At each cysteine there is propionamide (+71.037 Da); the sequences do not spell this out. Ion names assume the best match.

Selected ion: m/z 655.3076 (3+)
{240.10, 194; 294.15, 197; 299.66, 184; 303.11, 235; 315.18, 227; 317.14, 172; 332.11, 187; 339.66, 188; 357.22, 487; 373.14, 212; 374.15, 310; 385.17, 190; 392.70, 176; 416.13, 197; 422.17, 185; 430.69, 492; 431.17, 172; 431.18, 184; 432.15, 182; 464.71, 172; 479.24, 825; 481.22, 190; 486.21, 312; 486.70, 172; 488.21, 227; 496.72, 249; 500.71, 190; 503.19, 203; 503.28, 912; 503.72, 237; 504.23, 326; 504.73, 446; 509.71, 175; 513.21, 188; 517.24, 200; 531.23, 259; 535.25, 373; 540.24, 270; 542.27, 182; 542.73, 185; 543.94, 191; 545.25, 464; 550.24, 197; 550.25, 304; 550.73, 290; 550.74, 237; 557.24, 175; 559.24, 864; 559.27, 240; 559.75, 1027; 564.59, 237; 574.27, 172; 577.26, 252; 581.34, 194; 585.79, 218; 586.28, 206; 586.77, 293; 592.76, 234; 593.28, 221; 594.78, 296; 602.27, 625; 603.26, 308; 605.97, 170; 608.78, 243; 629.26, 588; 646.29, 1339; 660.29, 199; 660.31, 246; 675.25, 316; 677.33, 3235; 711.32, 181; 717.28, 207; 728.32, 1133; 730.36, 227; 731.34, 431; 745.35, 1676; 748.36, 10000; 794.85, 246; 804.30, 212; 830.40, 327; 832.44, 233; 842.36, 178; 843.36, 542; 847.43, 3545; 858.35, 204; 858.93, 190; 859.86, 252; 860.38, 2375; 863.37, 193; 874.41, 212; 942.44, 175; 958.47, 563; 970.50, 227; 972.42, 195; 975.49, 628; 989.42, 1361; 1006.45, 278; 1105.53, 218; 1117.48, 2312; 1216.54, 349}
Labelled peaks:
| m/z | ion |
|---|---|
| 303.11 | internal-CQ |
| 315.18 | b2 |
| 332.11 | internal-SDE |
| 357.22 | y3-H2O |
| 373.14 | internal-DEQ |
| 374.15 | internal-ACQ |
| 422.17 | b7-NH3++ |
| 430.69 | b7++ |
| 431.18 | internal-SDEV |
| 432.15 | internal-CQE |
| 479.24 | y8-H2O++ |
| 486.21 | b8-H2O++ |
| 486.70 | b8-NH3++ |
| 503.19 | internal-ACQE |
| 503.28 | y4 |
| 517.24 | b4 |
| 550.24 | b9-H2O++ |
| 550.73 | b9-NH3++ |
| 550.74 | b9-H2O++ iso1 |
| 559.24 | b9++ |
| 559.75 | b9++ iso1 |
| 593.28 | y15+++ |
| 608.78 | b10++ |
| 629.26 | b5-NH3 |
| 646.29 | b5 |
| 660.31 | y5-NH3 |
| 677.33 | y5 |
| 728.32 | b6-NH3 |
| 730.36 | y6-H2O |
| 731.34 | y6-NH3 |
| 745.35 | b6 |
| 748.36 | y6 |
| 830.40 | y7-NH3 |
| 842.36 | b7-H2O |
| 843.36 | b7-NH3 |
| 847.43 | y7 |
| 859.86 | b14++ |
| 860.38 | b7 |
| 958.47 | y8-NH3 |
| 975.49 | y8 |
| 989.42 | b8 |
| 1117.48 | b9 |
| 1216.54 | b10 |
Peptide: WKSDEVDEQVACQEVK [0.99]
Mods: only the fixed ones | Calculated mass: 1962.8993 Da | Precursor error: +0.8 ppm | Bond coverage: 12 of 15 | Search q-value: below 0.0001 | Protein match: A-kinase anchor protein 12 (AKAP12, Q02952) | Observed mass: 1962.901 Da | Order not fixed by the main ion series: S3-D4, Q13-E14, V15-K16

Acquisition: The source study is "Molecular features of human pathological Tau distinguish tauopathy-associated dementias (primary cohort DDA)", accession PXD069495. The sample was taken from Homo sapiens. Recorded for this sample: material: cerebral cortex; clinical group: chronic traumatic encephalopathy; extract: sarkosyl-insoluble fraction. Digestion enzyme: trypsin. For these measurements the instrument was timsTOF Pro.